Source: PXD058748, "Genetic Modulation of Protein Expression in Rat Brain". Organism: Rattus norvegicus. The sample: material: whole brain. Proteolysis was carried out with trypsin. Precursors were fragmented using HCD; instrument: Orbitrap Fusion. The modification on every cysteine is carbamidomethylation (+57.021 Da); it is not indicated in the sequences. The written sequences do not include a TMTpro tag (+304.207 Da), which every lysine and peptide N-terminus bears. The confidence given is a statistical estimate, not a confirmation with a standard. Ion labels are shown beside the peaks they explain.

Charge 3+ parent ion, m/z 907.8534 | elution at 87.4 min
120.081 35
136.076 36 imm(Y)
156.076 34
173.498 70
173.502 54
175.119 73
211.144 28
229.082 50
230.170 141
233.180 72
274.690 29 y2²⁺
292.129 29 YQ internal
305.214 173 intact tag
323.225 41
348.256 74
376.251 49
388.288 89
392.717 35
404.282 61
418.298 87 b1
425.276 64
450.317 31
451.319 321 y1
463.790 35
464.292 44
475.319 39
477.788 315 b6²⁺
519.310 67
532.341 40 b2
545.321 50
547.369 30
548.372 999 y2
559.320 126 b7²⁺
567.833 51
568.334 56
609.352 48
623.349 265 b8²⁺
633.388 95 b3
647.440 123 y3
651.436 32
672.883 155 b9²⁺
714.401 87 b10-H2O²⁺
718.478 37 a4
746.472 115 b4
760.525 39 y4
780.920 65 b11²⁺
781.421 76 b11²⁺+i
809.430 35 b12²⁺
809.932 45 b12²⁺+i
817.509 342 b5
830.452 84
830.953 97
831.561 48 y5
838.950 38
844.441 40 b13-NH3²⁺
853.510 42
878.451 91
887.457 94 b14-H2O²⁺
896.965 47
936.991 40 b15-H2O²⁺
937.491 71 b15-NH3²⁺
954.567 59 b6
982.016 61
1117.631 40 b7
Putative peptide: LNTLAHYQVTDGSSVALVPK
Confidence: 99%
Mods: only the fixed ones; Mass error: +0.9 ppm; Share of listed intensity explained: 68%; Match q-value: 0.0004; Organism: Rattus norvegicus; Order taken from the database: T10-D11, S13-V15